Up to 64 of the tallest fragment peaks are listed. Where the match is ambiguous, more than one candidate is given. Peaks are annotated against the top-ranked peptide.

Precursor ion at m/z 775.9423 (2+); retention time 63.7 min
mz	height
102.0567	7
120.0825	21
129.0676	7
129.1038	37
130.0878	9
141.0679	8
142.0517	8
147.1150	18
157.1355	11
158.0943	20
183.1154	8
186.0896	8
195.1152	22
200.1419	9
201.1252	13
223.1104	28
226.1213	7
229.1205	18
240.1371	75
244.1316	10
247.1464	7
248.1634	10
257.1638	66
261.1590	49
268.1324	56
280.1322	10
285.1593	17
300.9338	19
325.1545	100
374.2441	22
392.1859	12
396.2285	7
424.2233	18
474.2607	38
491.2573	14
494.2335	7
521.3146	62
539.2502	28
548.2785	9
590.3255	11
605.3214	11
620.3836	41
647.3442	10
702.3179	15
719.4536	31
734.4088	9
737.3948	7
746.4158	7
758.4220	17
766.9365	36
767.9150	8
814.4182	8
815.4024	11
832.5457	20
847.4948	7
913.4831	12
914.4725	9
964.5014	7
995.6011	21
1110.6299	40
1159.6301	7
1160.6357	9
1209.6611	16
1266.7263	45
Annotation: -
Possible sequences: none found

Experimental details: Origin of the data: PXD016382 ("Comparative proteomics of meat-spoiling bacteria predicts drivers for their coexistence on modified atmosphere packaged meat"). Digestion was done with trypsin. Fragment spectra were generated by HCD and measured on Q Exactive HF-X.